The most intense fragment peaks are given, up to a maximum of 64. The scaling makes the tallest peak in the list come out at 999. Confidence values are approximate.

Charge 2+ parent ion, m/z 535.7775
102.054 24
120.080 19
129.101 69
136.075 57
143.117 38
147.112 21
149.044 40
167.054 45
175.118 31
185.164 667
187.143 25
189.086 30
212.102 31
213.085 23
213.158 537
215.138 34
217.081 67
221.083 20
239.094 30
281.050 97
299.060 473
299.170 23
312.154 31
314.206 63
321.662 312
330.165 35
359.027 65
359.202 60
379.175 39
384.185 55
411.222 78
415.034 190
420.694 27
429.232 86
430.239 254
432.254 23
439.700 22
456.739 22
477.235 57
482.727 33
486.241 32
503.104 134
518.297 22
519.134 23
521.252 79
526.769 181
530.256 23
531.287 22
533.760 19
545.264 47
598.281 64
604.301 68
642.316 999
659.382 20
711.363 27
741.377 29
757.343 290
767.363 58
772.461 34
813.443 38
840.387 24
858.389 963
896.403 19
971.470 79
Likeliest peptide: VLTDPDAPSR
Confidence: 99%
Molecular formula: C45H75N13O17
Mass error: +0.1 ppm
Bond coverage: 8 of 9
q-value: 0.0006
From protein: Phosphatidylethanolamine-binding protein 1 (PEBP1, P30086)
Organism: Homo sapiens
Measured neutral mass: 1069.540 Da
Termini: one end was not made by the enzyme
Order taken from the database: P8-S9
Ions assigned: 175.118 (y1), 185.164 (a2), 187.143 (int LT-CO), 189.086 (int TD-CO), 213.085 (int DP), 213.158 (b2), 215.138 (int LT), 217.081 (int TD), 312.154 (int LTD-H2O), 314.206 (b3), 321.662 (y6(2+)), 330.165 (int LTD), 359.202 (y3), 379.175 (y7(2+)), 411.222 (b4-H2O), 420.694 (y8-H2O(2+)), 429.232 (b4), 430.239 (y4), 477.235 (y9-H2O(2+)), 486.241 (y9(2+)), 526.769 (parent-H2O(2+)), 545.264 (y5), 642.316 (y6), 757.343 (y7), 840.387 (y8-H2O), 858.389 (y8), 971.470 (y9)

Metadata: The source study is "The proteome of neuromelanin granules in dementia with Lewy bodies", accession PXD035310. The analysed material came from Homo sapiens. Digestion protease: trypsin. The peptide ions were fragmented by HCD; the mass spectrometer was Orbitrap Fusion Lumos.